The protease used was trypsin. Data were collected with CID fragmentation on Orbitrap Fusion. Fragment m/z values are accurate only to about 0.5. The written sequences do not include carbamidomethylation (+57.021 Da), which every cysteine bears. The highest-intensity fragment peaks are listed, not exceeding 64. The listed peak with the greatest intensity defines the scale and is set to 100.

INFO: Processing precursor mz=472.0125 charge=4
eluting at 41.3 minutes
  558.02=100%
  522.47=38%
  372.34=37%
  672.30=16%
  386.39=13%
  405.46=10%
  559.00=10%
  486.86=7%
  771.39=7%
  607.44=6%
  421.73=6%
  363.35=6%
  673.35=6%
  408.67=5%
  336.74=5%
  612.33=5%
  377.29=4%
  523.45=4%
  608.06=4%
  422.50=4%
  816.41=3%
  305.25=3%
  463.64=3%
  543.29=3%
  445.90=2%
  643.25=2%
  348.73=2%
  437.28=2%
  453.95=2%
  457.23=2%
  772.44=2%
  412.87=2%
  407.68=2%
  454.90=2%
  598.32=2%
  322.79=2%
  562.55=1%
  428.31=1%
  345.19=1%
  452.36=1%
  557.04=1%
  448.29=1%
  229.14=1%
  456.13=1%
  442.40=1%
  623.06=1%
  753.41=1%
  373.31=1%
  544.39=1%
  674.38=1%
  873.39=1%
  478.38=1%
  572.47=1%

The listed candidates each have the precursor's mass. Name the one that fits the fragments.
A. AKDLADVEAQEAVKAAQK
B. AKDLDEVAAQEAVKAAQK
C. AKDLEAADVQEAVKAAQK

The answer is B.

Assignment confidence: near certain, 99%
Peak annotations: 522.47: y10^2, 558.02: y11^2 +A, 372.34: y11^3, 607.44: y12^2 +V, 405.46: y12^3, 543.29: b5, 672.30: b6 +E, 336.74: b6^2, 771.39: b7 +V, 386.39: b7^2, 421.73: b8^2 +A, 457.23: b9^2 +A, 544.39: b5 isotope, 673.35: b6 isotope, 772.44: b7 isotope